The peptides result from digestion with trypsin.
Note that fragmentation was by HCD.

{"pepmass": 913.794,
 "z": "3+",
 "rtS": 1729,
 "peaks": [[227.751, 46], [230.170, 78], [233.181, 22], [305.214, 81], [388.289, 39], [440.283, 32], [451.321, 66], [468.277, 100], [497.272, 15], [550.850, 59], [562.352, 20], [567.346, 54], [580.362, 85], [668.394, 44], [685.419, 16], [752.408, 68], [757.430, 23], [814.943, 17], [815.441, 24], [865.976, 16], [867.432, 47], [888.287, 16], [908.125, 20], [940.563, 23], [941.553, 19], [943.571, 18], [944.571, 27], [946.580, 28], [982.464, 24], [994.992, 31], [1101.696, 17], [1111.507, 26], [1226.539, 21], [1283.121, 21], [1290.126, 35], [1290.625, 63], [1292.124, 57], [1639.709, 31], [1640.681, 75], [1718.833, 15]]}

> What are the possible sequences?
- (+304.21)-YVTK(+304.21)PNSDDEDDGDEK(+304.21): very strong, 99%

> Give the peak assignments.
ion	m/z
intact tag	305.21
a1	440.28
y1	451.32
b1	468.28
b4^2+	550.85
y2-H2O	562.35
b2	567.35
y2	580.36
b3	668.39
y4	752.41
b8^2+	757.43
b9^2+	814.94
b9^2+ 13C	815.44
y5	867.43
precursor-NH3^3+	908.13
y6	982.46
y7	1111.51
y8	1226.54

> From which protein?
Ubiquitin carboxyl-terminal hydrolase 11 (USP11, P51784), residues 642 to 657.